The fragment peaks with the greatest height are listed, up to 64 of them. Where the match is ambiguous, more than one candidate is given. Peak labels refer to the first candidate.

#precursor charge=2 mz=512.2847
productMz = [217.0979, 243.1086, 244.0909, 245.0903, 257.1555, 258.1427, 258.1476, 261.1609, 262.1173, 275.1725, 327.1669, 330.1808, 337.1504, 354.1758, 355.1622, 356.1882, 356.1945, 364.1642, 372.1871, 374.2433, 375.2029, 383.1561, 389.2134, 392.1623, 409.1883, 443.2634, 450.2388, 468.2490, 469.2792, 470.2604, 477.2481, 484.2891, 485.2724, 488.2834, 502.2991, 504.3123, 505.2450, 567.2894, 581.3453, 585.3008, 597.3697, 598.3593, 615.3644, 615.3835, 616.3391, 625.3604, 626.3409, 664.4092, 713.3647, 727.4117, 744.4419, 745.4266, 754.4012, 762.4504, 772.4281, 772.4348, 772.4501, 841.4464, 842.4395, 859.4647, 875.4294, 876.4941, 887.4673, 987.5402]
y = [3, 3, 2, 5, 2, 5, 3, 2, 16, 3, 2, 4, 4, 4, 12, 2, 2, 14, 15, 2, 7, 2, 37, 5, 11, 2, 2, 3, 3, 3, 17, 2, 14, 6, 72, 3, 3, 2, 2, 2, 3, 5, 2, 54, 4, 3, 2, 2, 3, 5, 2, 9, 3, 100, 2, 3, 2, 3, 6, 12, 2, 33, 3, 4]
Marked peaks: 762.45 (y6); 502.30 (y4); 615.38 (y5); 389.21 (y3); 876.49 (y7); 262.12 (b2); 372.19 (y3-NH3); 485.27 (y4-NH3); 859.46 (y7-NH3); 409.19 (b3); 745.43 (y6-NH3); 375.20 (internal NFL); 488.28 (internal NFLL); 245.09 (b2-NH3); 598.36 (y5-NH3); 258.14 (y2-NH3); 392.16 (b3-NH3); 505.25 (b4-NH3); 243.11 (internal NQ); 275.17 (y2); 469.28 (internal LLNQ); 374.24 (internal FLL); 356.19 (internal LNQ); 261.16 (internal FL); 484.29 (y4-H2O)
Best hit: FNFLLNQK
ID confidence: 0.99
Elemental formula: C49H74N12O12 | Error: -0.1 ppm | Order not shown by the fragments: Q7-K8

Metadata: Sample organism: Chryseobacterium nematophagum. Sample details: material: culture supernatant (secreted proteins); genotype: wild type; time: overnight culture; extract: TCA precipitation. Enzyme used for proteolysis: trypsin. The instrument used was timsTOF HT.